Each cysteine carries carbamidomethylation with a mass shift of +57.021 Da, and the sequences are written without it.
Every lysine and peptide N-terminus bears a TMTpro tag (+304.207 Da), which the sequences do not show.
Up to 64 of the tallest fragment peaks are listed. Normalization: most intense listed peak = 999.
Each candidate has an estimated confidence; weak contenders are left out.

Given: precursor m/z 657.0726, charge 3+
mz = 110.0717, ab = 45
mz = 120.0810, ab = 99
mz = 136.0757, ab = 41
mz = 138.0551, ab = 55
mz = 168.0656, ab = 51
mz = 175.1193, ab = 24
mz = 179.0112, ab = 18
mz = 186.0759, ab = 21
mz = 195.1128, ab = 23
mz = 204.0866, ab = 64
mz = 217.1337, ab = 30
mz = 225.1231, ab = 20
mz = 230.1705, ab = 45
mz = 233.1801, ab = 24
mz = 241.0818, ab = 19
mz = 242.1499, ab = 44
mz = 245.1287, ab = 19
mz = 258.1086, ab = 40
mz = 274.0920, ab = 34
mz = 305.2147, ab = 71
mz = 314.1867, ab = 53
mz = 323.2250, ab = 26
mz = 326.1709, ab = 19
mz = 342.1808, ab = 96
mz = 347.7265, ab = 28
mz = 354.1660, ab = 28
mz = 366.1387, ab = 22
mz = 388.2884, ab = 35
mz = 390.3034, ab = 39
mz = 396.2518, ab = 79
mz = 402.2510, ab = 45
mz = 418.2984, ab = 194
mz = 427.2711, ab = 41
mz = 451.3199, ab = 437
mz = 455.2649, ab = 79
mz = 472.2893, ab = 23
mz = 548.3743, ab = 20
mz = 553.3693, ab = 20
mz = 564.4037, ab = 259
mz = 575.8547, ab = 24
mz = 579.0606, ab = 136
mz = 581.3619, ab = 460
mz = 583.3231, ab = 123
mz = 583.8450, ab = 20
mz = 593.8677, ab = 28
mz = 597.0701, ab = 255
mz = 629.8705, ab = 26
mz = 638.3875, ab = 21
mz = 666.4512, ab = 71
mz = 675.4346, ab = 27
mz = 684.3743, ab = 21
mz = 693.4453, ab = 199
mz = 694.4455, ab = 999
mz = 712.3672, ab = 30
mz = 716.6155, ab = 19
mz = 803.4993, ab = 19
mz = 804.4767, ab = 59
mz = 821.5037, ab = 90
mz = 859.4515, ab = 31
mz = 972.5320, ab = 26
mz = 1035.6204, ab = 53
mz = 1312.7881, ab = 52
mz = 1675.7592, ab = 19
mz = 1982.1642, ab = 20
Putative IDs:
1. IYIPPFLQELK (prob. 99%)
Modified residues: only the fixed ones
Calculated monoisotopic mass: 1968.1945 Da
Error: +0.7 ppm
Share of listed intensity explained: 72%
Backbone bonds with an ion: 8 of 10
From protein: Muscular LMNA-interacting protein isoform X1 (MLIP, A0A9F3QTV9)
Peak identities: b3 = 694.4455, b2 = 581.3619, y1 = 451.3199, y2 = 564.4037, y3 = 693.4453, b1 = 418.2984, int(PPFLQ) = 583.3231, F immonium = 120.0810, int(PPF) = 342.1808, y4 = 821.5037, int(IPPF) = 455.2649, a3 = 666.4512, tag ion = 305.2147, y4-NH3 = 804.4767, b6 = 1035.6204, y4-H2O^2+ = 402.2510, int(LQ) = 242.1499, Y immonium = 136.0757, int(QE) = 258.1086, a1 = 390.3034, int(PPFLQE) = 712.3672, int(PF-CO) = 217.1337, y3-H2O = 675.4346, y8-NH3^2+ = 629.8705, int(PP) = 195.1128, y8^2+ = 638.3875, a2 = 553.3693, y4-H2O = 803.4993, int(PF) = 245.1287

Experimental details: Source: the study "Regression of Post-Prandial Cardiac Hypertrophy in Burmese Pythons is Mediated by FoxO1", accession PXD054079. Sample from Python bivittatus. Experimental condition: material: heart ventricle tissue; mixed: pooled feeding timepoints (TMT multiplex). Proteolysis: trypsin. Spectrometer: Q Exactive HF-X. Note that fragments of known charge are reported as if singly charged.